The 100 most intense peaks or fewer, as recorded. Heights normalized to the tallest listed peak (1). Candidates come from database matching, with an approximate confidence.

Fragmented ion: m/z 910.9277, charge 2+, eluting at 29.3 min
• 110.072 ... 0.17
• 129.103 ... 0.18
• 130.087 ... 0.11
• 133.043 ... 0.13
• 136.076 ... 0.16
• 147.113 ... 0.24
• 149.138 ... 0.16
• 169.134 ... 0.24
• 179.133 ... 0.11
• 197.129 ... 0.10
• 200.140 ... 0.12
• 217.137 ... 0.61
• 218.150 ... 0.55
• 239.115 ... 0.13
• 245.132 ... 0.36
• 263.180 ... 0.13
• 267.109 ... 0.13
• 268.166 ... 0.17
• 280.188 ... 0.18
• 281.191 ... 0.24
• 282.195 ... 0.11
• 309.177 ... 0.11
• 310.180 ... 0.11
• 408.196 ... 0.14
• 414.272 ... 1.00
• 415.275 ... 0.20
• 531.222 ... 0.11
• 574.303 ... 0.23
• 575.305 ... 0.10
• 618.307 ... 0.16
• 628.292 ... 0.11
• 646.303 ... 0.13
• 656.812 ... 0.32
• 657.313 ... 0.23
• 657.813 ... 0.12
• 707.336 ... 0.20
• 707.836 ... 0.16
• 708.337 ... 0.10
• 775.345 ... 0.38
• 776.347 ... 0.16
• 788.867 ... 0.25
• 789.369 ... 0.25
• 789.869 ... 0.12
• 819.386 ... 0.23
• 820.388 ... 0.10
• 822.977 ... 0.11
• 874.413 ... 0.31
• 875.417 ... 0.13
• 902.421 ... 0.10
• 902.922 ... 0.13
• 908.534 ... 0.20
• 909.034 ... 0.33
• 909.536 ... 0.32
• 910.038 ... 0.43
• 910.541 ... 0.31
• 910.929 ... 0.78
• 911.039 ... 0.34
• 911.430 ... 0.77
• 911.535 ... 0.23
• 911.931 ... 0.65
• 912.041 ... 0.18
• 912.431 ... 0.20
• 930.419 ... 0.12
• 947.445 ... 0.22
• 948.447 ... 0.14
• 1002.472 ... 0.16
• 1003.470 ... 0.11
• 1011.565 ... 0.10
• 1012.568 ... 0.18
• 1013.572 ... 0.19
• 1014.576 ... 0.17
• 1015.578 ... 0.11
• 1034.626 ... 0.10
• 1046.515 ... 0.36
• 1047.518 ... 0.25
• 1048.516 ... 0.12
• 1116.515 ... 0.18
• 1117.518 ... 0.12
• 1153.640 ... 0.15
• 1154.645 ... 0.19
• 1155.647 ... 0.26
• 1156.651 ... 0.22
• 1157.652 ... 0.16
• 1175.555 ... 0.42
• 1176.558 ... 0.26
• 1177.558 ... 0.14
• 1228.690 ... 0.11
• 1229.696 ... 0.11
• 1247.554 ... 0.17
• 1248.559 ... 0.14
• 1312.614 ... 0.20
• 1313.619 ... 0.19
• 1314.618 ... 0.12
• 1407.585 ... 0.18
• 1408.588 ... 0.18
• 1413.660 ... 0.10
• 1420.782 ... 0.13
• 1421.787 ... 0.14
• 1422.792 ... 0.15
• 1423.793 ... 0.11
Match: MIYTHEVQNMC(cam)PVAK
Confidence: high
Modified residues: carbamidomethylation on C11; Molecular formula: C78H125N21O23S3; Mass error: -0.6 ppm; Matched intensity: 70%; Bonds covered: 12 of 14; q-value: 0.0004
Fragment ions:
414.272	y4
910.929	prec^2
911.430	prec^2 iso1
911.931	prec^2 iso2
217.137	a2
218.150	y2
1175.555	y10
775.345	b6
245.132	b2
1046.515	y9
656.812	y11^2
874.413	b7
1176.558	y10 iso1
1047.518	y9 iso1
789.369	y13^2 iso1
788.867	y13^2
169.134	internal PV-CO
147.113	y1
574.303	y5
657.313	y11^2 iso1
819.386	y7
947.445	y8
415.275	y4 iso1
1312.614	y11
912.431	prec^2 iso3
707.336	y12^2
1313.619	y11 iso1
1407.585	b11
1408.588	b11 iso1
129.103	y1-H2O
1116.515	b9
1247.554	b10
268.166	internal PVA
110.072	imm. H
136.076	imm. Y
776.347	b6 iso1
1002.472	b8
707.836	y12^2 iso1
618.307	a5
408.196	b3
1248.559	b10 iso1
1177.558	y10 iso2
948.447	y8 iso1
875.417	b7 iso1
646.303	b5
239.115	internal TH
133.043	imm. C(cam)
267.109	internal HE
1117.518	b9 iso1
1314.618	y11 iso2
200.140	y2-H2O
657.813	y11^2 iso2
1048.516	y9 iso2
930.419	y8-NH3
789.869	y13^2 iso2
130.087	y1-NH3
531.222	internal YTHE
1003.470	b8 iso1
628.292	b5-H2O
197.129	internal PV
820.388	y7 iso1
575.305	y5 iso1
708.337	y12^2 iso2
1413.660	y12

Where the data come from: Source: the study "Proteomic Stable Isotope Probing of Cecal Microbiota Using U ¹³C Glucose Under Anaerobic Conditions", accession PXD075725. Experimental condition: organism: mouse cecal microbiota; treatment: 100% U-13C glucose labelling; medium: deoxygenated M9 medium with 0.3 g/L sodium thioglycolate; setting: anaerobic incubation. Peptides were produced with trypsin as the protease. Mass spectrometer: Orbitrap Fusion Lumos. Fragmentation method: HCD.